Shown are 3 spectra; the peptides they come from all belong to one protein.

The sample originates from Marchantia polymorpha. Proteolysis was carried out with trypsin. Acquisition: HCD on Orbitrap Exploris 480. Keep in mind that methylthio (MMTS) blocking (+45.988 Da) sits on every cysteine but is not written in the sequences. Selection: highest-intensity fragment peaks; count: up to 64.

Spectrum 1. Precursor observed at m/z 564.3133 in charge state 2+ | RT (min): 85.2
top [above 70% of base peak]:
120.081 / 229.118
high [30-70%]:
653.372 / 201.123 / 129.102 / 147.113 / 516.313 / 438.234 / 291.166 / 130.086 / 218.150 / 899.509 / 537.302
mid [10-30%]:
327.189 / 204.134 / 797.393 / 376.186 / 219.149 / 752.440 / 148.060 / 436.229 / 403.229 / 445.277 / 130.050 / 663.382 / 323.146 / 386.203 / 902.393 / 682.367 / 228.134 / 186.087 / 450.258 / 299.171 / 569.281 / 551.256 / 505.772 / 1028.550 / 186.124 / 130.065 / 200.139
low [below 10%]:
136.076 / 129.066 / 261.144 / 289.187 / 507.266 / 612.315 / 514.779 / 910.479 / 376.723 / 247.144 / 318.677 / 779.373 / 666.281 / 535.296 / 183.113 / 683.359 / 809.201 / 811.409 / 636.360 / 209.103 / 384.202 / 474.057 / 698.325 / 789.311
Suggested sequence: VEFVHANIAK, probability 99%
Fragment matches:
m/z 120.081: F immonium
m/z 129.102: y_1-H2O
m/z 130.086: y_1-NH3
m/z 147.113: y_1
m/z 186.087: int. AN
m/z 200.139: y_2-H2O
m/z 201.123: a_2
m/z 209.103: int. HA
m/z 218.150: y_2
m/z 219.149: int. FV-CO
m/z 228.134: int. NI
m/z 229.118: b_2
m/z 247.144: int. FV
m/z 299.171: int. ANI
m/z 318.677: y_6-NH3++
m/z 323.146: int. HAN
m/z 327.189: y_6++
m/z 376.186: b_3
m/z 376.723: y_7++
m/z 384.202: int. FVH
m/z 436.229: int. HANI
m/z 445.277: y_4
m/z 450.258: y_8++
m/z 505.772: y_9-H2O++
m/z 514.779: y_9++
m/z 516.313: y_5
m/z 612.315: b_5
m/z 653.372: y_6
m/z 752.440: y_7
m/z 797.393: b_7
m/z 899.509: y_8
m/z 910.479: b_8
m/z 1028.550: y_9

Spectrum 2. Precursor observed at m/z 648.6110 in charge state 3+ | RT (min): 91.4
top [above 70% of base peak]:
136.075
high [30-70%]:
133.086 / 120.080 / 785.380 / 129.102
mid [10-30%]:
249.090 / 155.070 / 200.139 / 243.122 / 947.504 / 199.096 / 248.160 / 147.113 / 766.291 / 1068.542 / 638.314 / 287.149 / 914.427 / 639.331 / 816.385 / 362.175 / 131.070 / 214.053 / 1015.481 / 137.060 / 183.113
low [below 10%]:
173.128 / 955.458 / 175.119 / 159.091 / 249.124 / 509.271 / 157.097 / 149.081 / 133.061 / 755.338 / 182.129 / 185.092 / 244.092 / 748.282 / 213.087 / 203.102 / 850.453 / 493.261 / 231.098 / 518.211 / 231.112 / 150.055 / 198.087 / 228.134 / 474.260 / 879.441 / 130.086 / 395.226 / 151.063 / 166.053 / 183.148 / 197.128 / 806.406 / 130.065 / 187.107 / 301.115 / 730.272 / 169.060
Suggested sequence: TM[Oxidation]ISDSDYTEFENFTK, probability 99%
Fragment matches:
m/z 120.080: F immonium
m/z 129.102: y_1-H2O
m/z 130.086: y_1-NH3
m/z 136.075: Y immonium
m/z 147.113: y_1
m/z 185.092: b_2-CH4SO
m/z 248.160: y_2
m/z 249.090: b_2
m/z 362.175: b_3
m/z 395.226: y_3
m/z 509.271: y_4
m/z 638.314: y_5
m/z 748.282: b_7-H2O
m/z 766.291: b_7
m/z 785.380: y_6
m/z 914.427: y_7
m/z 1015.481: y_8

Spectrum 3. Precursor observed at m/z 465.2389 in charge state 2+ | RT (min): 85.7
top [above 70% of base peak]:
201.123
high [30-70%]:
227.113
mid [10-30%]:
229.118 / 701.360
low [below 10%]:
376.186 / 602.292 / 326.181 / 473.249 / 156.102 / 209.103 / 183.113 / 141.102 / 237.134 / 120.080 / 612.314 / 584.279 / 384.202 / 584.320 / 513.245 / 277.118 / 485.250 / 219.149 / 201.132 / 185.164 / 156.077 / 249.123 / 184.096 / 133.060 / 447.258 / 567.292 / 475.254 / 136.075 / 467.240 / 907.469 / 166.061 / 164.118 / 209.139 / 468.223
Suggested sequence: DIVEFVHA, probability 99%
Fragment matches:
m/z 120.080: F immonium
m/z 201.123: a_2
m/z 209.103: y_2-H2O
m/z 209.139: int. VH-CO
m/z 227.113: y_2
m/z 229.118: b_2
m/z 237.134: int. VH
m/z 249.123: int. EF-CO
m/z 277.118: int. EF
m/z 326.181: y_3
m/z 376.186: int. VEF
m/z 384.202: int. FVH
m/z 473.249: y_4
m/z 475.254: int. VEFV
m/z 513.245: int. EFVH
m/z 584.279: y_5-H2O
m/z 602.292: y_5
m/z 701.360: y_6

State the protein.
Large ribosomal subunit protein uL4 C-terminal domain-containing protein (AXG93_2779s1090, A0A176W4M1).

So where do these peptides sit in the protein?
DIVEFVHA (36-43), VEFVHANIAK (38-47), TMISDSDYTEFENFTK (383-398).

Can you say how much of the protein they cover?
28 of 404 residues covered (7%).